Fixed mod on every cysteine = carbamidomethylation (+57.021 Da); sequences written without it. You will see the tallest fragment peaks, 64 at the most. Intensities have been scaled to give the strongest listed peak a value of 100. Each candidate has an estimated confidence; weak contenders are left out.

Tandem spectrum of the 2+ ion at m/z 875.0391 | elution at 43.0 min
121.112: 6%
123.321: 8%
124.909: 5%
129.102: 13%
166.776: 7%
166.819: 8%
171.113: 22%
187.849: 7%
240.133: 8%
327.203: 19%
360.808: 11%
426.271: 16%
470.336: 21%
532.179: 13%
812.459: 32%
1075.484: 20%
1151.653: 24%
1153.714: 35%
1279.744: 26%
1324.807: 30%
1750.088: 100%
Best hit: GVIGVVAGGGRIDKPLLK
Chance of being right: 90%
Modified residues: none | Formula: C79H141N23O21 | Theoretical neutral mass: 1748.0672 Da | From protein: Large ribosomal subunit protein uL2 (RPL2, A0A1D8PF08) | Residues: 164-181 | Species: Candida albicans | Neutral mass: 1748.064 Da | Order not shown by the fragments: G1-G4, V6-A7, G8-D13, P15-K18
Fragment assignments:
129.102  a2
327.203  b4
426.271  b5
470.336  y4
1151.653  b13
1153.714  y11
1279.744  b14

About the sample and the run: Sample: Candida albicans. Sample details: strain: T0; genotype: wild type; material: cells; medium: YPD; time: exponential phase (OD 1.0-1.5). Peptides were generated by digestion with trypsin. The spectra were recorded on Q Exactive.